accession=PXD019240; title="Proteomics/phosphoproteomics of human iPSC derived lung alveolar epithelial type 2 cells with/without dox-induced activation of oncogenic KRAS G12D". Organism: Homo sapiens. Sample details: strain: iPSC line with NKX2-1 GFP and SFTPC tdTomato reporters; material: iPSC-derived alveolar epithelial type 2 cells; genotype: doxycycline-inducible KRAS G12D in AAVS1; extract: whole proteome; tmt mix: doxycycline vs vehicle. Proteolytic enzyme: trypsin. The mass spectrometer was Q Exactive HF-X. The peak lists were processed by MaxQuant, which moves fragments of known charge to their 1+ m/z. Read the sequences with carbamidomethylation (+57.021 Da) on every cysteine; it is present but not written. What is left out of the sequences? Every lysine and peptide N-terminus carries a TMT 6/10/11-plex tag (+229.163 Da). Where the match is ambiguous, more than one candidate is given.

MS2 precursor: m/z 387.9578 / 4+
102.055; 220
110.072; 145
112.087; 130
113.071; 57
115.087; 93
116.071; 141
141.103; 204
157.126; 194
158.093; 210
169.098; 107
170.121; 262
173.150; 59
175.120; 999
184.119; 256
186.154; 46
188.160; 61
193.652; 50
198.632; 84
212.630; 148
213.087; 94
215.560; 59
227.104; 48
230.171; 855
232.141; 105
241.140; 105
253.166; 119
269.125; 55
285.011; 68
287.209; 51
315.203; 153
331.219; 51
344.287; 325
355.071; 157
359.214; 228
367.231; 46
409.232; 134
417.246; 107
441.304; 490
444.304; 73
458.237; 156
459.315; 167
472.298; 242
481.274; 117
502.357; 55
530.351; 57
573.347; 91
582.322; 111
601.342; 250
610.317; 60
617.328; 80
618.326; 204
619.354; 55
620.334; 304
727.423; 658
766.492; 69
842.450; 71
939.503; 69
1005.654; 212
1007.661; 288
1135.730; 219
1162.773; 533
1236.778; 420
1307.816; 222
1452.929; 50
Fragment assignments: y1 +R 175.12; y2 +G 232.14; y4 +PE 458.24; y6 +LR 727.42; y7 +D 842.45; y8 +P 939.50; b1 +H 367.23; b1++ 184.12; b2++ +G 212.63; b3 +G 481.27; b3++ 241.14; b4 +E 610.32; y1-NH3 158.09; a4 582.32; imm. E 102.06; imm. H 110.07; imm. R-NH3 112.09; tag ion 230.17
Best hit: HGGEPDLRPEGR (99%)
Calculated monoisotopic mass: 1547.8007 Da; Share of listed intensity explained: 39%; Backbone bonds with an ion: 9 of 11; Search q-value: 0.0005; Species: Homo sapiens; Precursor neutral mass: 1547.802 Da; Order taken from the database: L7-R8, P9-E10